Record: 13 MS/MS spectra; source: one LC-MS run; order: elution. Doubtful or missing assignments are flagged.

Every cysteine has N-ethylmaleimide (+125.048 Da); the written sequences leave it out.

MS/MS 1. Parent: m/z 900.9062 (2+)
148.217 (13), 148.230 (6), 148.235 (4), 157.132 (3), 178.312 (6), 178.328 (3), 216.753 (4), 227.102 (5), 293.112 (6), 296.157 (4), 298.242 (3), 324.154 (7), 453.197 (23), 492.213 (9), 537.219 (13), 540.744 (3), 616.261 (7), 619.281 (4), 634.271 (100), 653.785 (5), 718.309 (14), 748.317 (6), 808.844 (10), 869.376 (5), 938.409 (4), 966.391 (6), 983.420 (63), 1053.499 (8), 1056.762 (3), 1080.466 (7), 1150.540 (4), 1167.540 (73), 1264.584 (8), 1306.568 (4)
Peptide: LAPPTHGESYNPPEEY (prob. 90%)
Peak assignments:
ion	m/z
a2	157.132
int(PE)	227.102
y2-H2O	293.112
int(PPE)	324.154
int(PPEE)	453.197
y4	537.219
y5-H2O	616.261
int(PPTHGE)	619.281
y5	634.271
y6	748.317
y14^2	808.844
b10	1053.499
b11	1167.540
b12	1264.584

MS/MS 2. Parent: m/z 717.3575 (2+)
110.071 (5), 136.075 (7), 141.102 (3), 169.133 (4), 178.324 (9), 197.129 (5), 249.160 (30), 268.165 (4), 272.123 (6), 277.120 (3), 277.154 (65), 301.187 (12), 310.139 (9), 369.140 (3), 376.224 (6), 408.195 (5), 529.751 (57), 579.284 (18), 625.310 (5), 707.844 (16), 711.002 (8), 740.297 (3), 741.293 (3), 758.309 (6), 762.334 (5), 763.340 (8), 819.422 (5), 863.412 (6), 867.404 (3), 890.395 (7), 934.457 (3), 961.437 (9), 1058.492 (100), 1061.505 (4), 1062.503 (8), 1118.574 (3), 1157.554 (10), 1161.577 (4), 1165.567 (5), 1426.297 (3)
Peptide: IYVPAGNTGMEPGK (prob. 90%)
Peak assignments:
ion	m/z
imm(Y)	136.075
int(VP-CO)	169.133
int(VP)	197.129
a2	249.160
int(VPA)	268.165
b2	277.154
y3	301.187
b3	376.224
y11^2	529.751
y12^2	579.284
y9	890.395
y10	961.437
y11	1058.492
y12	1157.554

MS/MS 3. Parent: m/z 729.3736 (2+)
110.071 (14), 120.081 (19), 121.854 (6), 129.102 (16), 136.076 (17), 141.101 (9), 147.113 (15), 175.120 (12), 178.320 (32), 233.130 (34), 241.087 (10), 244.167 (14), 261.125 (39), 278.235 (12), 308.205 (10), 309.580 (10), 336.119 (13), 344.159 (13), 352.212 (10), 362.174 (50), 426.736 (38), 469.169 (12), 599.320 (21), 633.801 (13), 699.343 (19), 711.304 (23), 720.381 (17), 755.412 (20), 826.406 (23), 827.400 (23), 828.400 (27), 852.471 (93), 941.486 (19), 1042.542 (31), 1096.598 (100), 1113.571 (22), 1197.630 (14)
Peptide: PYTPFPPAQQPSK (prob. 85%)
Peak assignments:
ion	m/z
imm(F)	120.081
y1-H2O	129.102
imm(Y)	136.076
y1	147.113
a2	233.130
b2	261.125
b3-H2O	344.159
b3	362.174
y8^2	426.736
y11^2	599.320
p-H2O^2	720.381
y7	755.412
y8	852.471
y10	1096.598
y11	1197.630

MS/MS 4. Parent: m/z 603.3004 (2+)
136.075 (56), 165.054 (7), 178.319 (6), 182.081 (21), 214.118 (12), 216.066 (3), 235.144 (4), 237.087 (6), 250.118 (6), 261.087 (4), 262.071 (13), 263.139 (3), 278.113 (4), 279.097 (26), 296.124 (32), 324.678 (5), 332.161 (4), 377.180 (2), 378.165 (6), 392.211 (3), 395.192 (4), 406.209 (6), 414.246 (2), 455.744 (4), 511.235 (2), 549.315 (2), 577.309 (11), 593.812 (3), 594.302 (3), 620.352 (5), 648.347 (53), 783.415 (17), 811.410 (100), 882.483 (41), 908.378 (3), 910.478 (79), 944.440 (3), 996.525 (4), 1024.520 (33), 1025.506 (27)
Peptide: RSLGYAYVNY (prob. 99%)
Peak assignments:
ion	m/z
imm(Y)	136.075
y1	182.081
int(VN)	214.118
int(YV-CO)	235.144
int(YV)	263.139
y2-H2O	278.113
y2-NH3	279.097
y2	296.124
b6^2	324.678
y3-H2O	377.180
y3-NH3	378.165
y3	395.192
b7^2	406.209
b4	414.246
b8^2	455.744
a5	549.315
b5	577.309
a6	620.352
b6	648.347
a7	783.415
b7	811.410
a8	882.483
b8	910.478
a9	996.525
b9	1024.520

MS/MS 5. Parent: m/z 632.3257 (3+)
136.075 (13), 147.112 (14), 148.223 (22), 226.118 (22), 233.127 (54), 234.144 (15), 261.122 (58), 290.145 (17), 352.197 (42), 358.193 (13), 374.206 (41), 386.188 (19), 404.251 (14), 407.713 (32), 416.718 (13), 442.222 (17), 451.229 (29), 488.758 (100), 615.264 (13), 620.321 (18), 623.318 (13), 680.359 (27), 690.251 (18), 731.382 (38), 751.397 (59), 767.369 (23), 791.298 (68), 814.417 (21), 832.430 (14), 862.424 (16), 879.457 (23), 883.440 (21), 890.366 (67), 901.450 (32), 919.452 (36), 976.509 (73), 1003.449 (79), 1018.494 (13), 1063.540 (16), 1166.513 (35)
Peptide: HIVH[+15.9949]EVTSPQAFEGLSK (prob. 40%) or H[+15.9949]IVHEVTSPQAFEGLSK (prob. 30%)
The doubt is over which residue is modified.
Peak assignments (first sequence):
ion	m/z
y1	147.112
int(PQ)	226.118
y2	234.144
y4	404.251
b7-H2O^2	407.713
b7^2	416.718
b8-H2O^2	451.229
y9^2	488.758
y6	680.359
b6	731.382
y7	751.397
b7-H2O	814.417
b7	832.430
y8-NH3	862.424
y8	879.457
b8-H2O	901.450
y9	976.509
y10	1063.540

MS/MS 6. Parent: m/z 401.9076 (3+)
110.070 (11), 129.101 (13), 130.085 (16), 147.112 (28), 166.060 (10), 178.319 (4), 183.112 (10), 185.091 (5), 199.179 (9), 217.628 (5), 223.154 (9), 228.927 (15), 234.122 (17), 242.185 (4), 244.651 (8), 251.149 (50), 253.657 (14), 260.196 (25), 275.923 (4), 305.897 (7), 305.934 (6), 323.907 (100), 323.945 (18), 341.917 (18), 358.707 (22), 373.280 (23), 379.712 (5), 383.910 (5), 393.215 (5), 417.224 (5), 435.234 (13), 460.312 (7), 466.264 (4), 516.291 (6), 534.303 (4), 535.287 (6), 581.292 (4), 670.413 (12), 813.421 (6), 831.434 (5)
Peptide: LHPSVN[-17.0265]LSILK (prob. 75%)
Peak assignments:
ion	m/z
imm(H)	110.070
y1-H2O	129.101
y1-NH3	130.085
y1	147.112
int(PS)	185.091
a2	223.154
y2-H2O	242.185
b2	251.149
y2	260.196
y3	373.280
b4-H2O	417.224
b4	435.234
y4	460.312
b5-H2O	516.291
b5	534.303
int(PSVN[-17.0265]LS)	581.292
y6	670.413
b8-H2O	813.421
b8	831.434

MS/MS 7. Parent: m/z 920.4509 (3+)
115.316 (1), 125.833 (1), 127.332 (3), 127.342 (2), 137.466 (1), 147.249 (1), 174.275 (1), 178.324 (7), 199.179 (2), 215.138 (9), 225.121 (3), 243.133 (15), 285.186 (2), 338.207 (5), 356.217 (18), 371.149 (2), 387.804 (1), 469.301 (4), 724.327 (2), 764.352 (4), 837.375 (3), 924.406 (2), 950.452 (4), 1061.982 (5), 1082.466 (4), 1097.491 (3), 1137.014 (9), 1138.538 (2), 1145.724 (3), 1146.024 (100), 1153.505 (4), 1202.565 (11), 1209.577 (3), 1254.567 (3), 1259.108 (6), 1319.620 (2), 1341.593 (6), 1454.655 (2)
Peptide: EIIIPASDISEHISTAGTEASGTSNMK (prob. 90%)
Peak assignments:
ion	m/z
a2	215.138
b2-H2O	225.121
b2	243.133
b3-H2O	338.207
b3	356.217
b4	469.301
y7	724.327
y9	924.406
y21^2	1061.982
y11	1082.466
y22^2	1097.491
y23-H2O^2	1137.014
y23^2	1146.024
y12	1153.505
y24^2	1202.565
y13	1254.567
y25^2	1259.108
y14	1341.593

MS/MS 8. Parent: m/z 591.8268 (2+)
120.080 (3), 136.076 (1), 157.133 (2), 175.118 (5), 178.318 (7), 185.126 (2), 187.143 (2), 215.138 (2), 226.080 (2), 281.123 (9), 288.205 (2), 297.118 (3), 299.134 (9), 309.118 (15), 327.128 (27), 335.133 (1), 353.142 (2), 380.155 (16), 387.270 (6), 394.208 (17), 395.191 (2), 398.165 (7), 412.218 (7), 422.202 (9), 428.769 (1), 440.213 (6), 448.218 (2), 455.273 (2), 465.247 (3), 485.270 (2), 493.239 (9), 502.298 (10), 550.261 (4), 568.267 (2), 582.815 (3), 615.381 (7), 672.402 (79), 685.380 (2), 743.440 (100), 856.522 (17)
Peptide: D[-18.0106]AGTIAGLDVLR (prob. 60%) or DAGT[-18.0106]IAGLDVLR (prob. 25%)
The doubt is over which residue is modified.
Peak assignments (first sequence):
ion	m/z
int(IA-CO)	157.133
y1	175.118
int(IA)	185.126
int(TI-CO)	187.143
int(TI)	215.138
b3	226.080
y2	288.205
a4	299.134
b4-H2O	309.118
b4	327.128
y3	387.270
a5	412.218
b5-H2O	422.202
y8^2	428.769
b5	440.213
y4-NH3	485.270
b6-H2O	493.239
y4	502.298
b7-H2O	550.261
b7	568.267
p-H2O^2	582.815
y5	615.381
y6	672.402
y7	743.440
y8	856.522

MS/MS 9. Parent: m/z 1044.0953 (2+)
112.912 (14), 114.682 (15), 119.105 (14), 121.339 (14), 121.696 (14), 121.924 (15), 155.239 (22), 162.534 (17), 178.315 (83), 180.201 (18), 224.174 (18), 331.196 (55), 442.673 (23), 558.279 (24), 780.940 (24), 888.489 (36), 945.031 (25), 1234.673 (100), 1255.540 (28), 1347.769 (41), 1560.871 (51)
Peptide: VVISQGGVLPNIHSELLPSK (prob. 90%)
Peak assignments:
ion	m/z
y3	331.196
y15^2	780.940
y17^2	888.489
y18^2	945.031
y11	1234.673
y12	1347.769
y15	1560.871

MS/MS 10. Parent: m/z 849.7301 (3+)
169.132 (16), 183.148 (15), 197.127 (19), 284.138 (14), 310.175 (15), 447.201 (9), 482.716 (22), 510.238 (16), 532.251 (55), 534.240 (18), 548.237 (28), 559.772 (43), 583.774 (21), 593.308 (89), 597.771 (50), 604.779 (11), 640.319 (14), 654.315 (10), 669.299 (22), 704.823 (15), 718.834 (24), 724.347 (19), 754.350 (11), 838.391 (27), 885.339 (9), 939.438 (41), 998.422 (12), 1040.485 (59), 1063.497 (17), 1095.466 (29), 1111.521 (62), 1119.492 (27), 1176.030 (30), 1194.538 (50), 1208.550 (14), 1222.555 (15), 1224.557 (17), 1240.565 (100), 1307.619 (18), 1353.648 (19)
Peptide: VPISGWHGDNMIEATTNMPWYK (prob. 99%)
Peak assignments:
ion	m/z
a2	169.132
b2	197.127
int(PW)	284.138
y2	310.175
int(PWY)	447.201
b10^2	532.251
y4	593.308
b11^2	597.771
b12^2	654.315
b13^2	718.834
y5	724.347
b14^2	754.350
y6	838.391
y7	939.438
y8	1040.485
b10	1063.497
y9	1111.521
y20^2	1176.030
b11	1194.538
y10-H2O	1222.555
y21^2	1224.557
y10	1240.565
b12	1307.619
y11	1353.648

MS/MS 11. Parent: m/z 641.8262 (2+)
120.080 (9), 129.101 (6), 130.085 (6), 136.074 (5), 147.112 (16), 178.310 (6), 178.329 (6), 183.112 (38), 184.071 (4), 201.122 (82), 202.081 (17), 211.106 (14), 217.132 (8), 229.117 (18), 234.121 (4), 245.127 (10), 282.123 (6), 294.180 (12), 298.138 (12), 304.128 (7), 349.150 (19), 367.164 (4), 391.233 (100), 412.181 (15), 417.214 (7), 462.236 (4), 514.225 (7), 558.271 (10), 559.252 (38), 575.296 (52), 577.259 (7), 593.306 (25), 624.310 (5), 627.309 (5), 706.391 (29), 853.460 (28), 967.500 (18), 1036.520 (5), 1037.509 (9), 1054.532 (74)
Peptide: EVSNFLW[+15.9949]PFK (prob. 75%)
Peak assignments:
ion	m/z
imm(F)	120.080
y1-H2O	129.101
y1-NH3	130.085
y1	147.112
int(SN-H2O)	184.071
a2	201.122
int(SN)	202.081
b2-H2O	211.106
int(PF-CO)	217.132
b2	229.117
int(PF)	245.127
y2	294.180
b3-H2O	298.138
int(SNF)	349.150
y3	391.233
b4-H2O	412.181
int(SNFL)	462.236
b5-H2O	559.252
y4-H2O	575.296
b5	577.259
y4	593.306
y5	706.391
y6	853.460
y7	967.500
y8-H2O	1036.520
y8-NH3	1037.509
y8	1054.532

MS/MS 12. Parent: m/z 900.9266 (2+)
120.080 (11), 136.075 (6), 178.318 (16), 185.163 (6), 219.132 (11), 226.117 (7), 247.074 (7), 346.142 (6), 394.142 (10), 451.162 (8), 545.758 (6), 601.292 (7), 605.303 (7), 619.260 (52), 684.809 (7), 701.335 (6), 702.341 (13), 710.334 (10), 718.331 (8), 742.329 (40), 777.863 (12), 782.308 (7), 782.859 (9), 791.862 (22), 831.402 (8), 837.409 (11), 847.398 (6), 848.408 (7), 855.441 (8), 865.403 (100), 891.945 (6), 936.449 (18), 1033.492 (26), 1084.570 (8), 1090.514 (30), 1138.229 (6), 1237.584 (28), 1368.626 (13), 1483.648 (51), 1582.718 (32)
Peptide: VRTDETYPAGFMDVIS (prob. 99%)
Peak assignments:
ion	m/z
imm(F)	120.080
imm(Y)	136.075
y2	219.132
int(PAG)	226.117
int(MD)	247.074
int(MDV)	346.142
int(FMD)	394.142
int(GFMD)	451.162
b10^2	545.758
b5	601.292
b12^2	684.809
b6	702.341
b13^2	742.329
b14-H2O^2	782.859
b14^2	791.862
a7	837.409
b7-H2O	847.398
b15^2	848.408
b7	865.403
y9	936.449
b9	1033.492
b10	1090.514
b11	1237.584
b12	1368.626
b13	1483.648
b14	1582.718

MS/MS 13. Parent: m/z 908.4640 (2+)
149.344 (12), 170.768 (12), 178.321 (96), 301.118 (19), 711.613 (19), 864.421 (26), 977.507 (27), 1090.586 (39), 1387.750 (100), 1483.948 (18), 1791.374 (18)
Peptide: ADNQPTVLIQVFEGER (prob. 90%)
Peak assignments:
ion	m/z
b3	301.118
y7	864.421
y8	977.507
y9	1090.586
y12	1387.750

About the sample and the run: The study covers Yarrowia lipolytica and Rhodotorula toruloides. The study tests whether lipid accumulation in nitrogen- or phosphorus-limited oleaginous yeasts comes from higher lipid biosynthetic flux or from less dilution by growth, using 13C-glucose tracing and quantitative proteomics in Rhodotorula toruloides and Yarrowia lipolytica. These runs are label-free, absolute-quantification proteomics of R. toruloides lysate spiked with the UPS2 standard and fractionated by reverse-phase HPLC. Sample details: strain: IFO0880; material: cells; method: label-free data-dependent acquisition, Orbitrap Fusion Lumos. Digestion enzyme: trypsin. Precursors were fragmented using HCD.